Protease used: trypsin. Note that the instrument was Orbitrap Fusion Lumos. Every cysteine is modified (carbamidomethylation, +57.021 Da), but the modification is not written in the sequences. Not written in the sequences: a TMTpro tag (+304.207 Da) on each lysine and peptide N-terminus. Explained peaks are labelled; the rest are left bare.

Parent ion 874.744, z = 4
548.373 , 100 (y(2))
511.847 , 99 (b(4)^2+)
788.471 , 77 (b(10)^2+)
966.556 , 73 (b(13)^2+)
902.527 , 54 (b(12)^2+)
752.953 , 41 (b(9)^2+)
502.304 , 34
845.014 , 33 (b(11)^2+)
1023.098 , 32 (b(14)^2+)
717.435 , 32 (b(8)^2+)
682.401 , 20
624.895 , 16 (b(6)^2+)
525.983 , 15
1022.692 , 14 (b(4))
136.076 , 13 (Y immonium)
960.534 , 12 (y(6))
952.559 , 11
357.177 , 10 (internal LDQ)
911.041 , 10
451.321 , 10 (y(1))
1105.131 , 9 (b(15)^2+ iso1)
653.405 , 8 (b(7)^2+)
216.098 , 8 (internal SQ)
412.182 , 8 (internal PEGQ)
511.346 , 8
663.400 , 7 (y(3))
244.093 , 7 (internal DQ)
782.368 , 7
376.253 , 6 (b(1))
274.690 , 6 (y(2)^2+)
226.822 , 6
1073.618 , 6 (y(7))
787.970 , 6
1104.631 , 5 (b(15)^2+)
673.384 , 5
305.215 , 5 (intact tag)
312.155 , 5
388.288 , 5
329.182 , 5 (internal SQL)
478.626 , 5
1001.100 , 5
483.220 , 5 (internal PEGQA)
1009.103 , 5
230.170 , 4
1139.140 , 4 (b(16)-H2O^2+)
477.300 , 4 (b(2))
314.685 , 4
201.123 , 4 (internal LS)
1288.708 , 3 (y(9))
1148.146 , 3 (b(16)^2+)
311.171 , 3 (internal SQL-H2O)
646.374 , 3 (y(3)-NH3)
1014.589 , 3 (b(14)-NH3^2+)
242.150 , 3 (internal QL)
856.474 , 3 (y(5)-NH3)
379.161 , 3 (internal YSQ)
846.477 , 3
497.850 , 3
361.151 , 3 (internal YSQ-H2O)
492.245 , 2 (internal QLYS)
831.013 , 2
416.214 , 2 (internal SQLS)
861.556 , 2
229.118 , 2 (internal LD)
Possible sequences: {"ATLKPEGQAALDQLYSQLSN(-nh3)LDPK": "75%"}
Neutral mass: 3494.947 Da